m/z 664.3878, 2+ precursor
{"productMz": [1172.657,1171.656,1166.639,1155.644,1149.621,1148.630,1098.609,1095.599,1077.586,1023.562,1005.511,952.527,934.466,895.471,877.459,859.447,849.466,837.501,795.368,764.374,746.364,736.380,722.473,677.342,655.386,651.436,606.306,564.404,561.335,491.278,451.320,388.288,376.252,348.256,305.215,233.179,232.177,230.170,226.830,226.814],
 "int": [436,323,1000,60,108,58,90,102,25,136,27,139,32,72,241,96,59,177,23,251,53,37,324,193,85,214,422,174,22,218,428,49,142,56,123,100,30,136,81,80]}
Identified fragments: [(451.320, "y(1)+"), (564.404, "y(2)+"), (651.436, "y(3)+"), (722.473, "y(4)+"), (837.501, "y(5)+"), (952.527, "y(6)+"), (376.252, "b(1)+"), (491.278, "b(2)+"), (606.306, "b(3)+"), (677.342, "b(4)+"), (764.374, "b(5)+"), (877.459, "b(6)+"), (746.364, "b(5)-H2O+"), (859.447, "b(6)-H2O+"), (348.256, "a(1)+"), (736.380, "a(5)+"), (849.466, "a(6)+"), (655.386, "precursor-H2O++"), (305.215, "whole tag")]
Sequences that fit:
1) [TMTpro]-ADDASLK[TMTpro] - 99%
Cleavages seen: 6 of 6
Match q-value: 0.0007
Protein's organism: Bdellovibrio bacteriovorus
Precursor neutral mass: 1326.761 Da
Order not shown by the fragments: none

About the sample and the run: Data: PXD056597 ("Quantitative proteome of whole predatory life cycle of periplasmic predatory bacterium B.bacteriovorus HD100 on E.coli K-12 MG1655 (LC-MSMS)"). The sample originates from Bdellovibrio bacteriovorus HD100. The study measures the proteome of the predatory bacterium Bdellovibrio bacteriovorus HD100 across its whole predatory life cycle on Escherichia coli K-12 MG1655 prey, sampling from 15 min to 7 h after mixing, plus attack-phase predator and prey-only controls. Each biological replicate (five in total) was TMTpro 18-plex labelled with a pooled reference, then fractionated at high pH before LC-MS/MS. Conditions of this sample: strain: HD100 and K-12 MG1655; material: cell pellet; genotype: wild type; medium: Ca/HEPES buffer. The peptides result from digestion with trypsin. Instrument for these spectra: Orbitrap Fusion Lumos.